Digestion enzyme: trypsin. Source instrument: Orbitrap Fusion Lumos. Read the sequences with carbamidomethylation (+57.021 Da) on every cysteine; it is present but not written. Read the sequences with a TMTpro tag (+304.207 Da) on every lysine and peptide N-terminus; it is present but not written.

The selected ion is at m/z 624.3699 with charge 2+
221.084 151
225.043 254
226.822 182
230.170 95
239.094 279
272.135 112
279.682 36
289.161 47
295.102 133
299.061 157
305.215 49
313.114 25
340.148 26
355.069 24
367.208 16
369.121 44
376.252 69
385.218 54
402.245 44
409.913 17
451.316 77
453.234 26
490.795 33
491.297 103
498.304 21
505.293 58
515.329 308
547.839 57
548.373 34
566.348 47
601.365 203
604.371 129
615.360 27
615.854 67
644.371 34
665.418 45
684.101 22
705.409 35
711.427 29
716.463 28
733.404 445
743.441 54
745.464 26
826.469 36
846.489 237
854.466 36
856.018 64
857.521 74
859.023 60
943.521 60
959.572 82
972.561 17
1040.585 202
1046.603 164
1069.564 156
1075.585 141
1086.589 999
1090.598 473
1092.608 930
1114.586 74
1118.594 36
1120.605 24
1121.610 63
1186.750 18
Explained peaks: y2-NH3+ = 272.135, y2+ = 289.161, intact tag = 305.215, b1+ = 376.252, y3-NH3+ = 385.218, y3+ = 402.245, y4-NH3+ = 498.304, b2+ = 505.293, y4+ = 515.329, parent-H2O++ = 615.360, parent-NH3++ = 615.854, y5+ = 644.371, a4+ = 705.409, b4+ = 733.404, y6+ = 743.441, b5+ = 846.489, y7-H2O+ = 854.466, b6+ = 959.572
Rank 1: AT[Formyl]VELLNR
Posterior probability: 90%
Chemical formula: C48[13C]7H95N13[15N]2O17 | Monoisotopic mass: 1246.7206 Da | Error: +3.7 ppm | Explained intensity: 23% | Backbone bonds with an ion: 6 of 7 | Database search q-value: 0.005 | Neutral mass: 1246.725 Da | Stretches of unproven order: N7-R8